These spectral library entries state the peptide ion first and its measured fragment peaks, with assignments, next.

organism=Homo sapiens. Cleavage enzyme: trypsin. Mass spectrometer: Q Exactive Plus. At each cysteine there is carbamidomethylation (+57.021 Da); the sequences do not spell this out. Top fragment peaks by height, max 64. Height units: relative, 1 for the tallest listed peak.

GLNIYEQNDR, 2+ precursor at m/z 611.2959
• mz[1051.476]=0.14 "y8"
• mz[937.435]=0.20 "y7"
• mz[824.351]=1.00 "y6"
• mz[721.841]=0.06
• mz[666.326]=0.05
• mz[661.287]=0.32 "y5"
• mz[643.276]=0.04 "y5-H2O"
• mz[602.293]=0.05 "p-H2O++"
• mz[532.246]=0.17 "y4"
• mz[404.187]=0.05 "y3"
• mz[387.161]=0.03 "y3-NH3"
• mz[370.243]=0.05
• mz[353.217]=0.03
• mz[285.155]=0.31 "b3"
• mz[261.159]=0.01
• mz[246.123]=0.03
• mz[228.134]=0.06 "int LN"
• mz[200.139]=0.20 "int LN-CO"
• mz[187.086]=0.01
• mz[183.112]=0.04
• mz[175.119]=0.19 "y1"
• mz[171.112]=0.19 "b2"
• mz[158.092]=0.02 "y1-NH3"
• mz[155.117]=0.01
• mz[152.056]=0.03
• mz[143.118]=0.25 "a2"
• mz[136.072]=0.07
• mz[132.080]=0.01
Est. probability: 99%